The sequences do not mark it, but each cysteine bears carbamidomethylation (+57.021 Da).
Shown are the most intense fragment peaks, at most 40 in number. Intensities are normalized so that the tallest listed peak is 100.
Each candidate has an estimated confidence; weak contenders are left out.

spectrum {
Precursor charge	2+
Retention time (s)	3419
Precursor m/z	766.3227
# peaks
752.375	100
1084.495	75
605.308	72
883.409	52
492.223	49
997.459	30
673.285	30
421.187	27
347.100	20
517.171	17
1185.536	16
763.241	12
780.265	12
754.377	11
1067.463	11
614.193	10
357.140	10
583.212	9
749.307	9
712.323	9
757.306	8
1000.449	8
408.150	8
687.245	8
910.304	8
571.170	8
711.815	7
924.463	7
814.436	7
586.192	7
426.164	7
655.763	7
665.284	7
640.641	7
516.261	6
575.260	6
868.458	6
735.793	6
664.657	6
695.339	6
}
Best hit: ADCTSNMFLAMDR (prob. 99%)
Mods: only the fixed ones
Explained intensity: 74%
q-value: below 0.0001
Precursor neutral mass: 1530.631 Da
Residues the ladder does not order: A1-D2, M11-R13
Identified fragments:
421.187: y3+
492.223: y4+
605.308: y5+
752.375: y6+
883.409: y7+
997.459: y8+
1084.495: y9+
1185.536: y10+
673.285: y11++
347.100: b3+
780.265: b7+
1067.463: y9-NH3+
517.171: b5-H2O+
763.241: b7-NH3+
910.304: b8-NH3+

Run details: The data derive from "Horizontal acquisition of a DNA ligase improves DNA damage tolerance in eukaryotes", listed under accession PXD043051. The sample originates from Adineta vaga. Recorded for this sample: material: whole animal soluble protein extract. Enzymatic digestion was performed using trypsin. The measurements were made on timsTOF Pro.